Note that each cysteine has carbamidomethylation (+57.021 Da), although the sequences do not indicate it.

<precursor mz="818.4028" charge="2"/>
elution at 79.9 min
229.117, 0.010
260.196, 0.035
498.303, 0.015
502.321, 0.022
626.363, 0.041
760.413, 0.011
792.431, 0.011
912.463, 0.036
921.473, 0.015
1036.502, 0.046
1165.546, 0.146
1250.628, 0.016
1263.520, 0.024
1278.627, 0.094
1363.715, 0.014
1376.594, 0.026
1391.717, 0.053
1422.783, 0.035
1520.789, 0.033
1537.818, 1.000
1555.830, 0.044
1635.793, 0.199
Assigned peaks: 260.196 = y2 +IK; 502.321 = y4 +EI; 229.117 = b2 +DI; 498.303 = b4 +IR; 626.363 = b5 +Q; 1263.520 = b10; 1376.594 = b11 +I; 912.463 = y8-H3PO4; 1422.783 = y12-H3PO4; 792.431 = b7-H3PO4; 921.473 = b8-H3PO4; 1036.502 = b9-H3PO4; 1165.546 = b10-H3PO4; 1278.627 = b11-H3PO4; 1391.717 = b12-H3PO4; 1635.793 = p
Match: DIIRQPS(ph)EDEIIK (confidence 99%)
Modified residues: phosphorylation on S7
Chemical formula: C67H115N18O27P
Calculated mass: 1634.7917 Da
Mass error: -0.4 ppm
Matched intensity: 42%
Bond coverage: 6 of 12

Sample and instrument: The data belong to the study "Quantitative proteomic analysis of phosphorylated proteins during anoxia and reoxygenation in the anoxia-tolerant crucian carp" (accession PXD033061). Material from Carassius carassius was analysed. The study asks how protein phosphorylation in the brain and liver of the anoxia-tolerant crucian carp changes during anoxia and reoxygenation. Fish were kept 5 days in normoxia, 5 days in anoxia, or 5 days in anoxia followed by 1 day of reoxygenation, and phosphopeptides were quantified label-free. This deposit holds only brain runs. Experimental condition: material: brain; extract: phosphopeptides (TiO2 enrichment). Digestion enzyme: trypsin. Instrument = Q Exactive.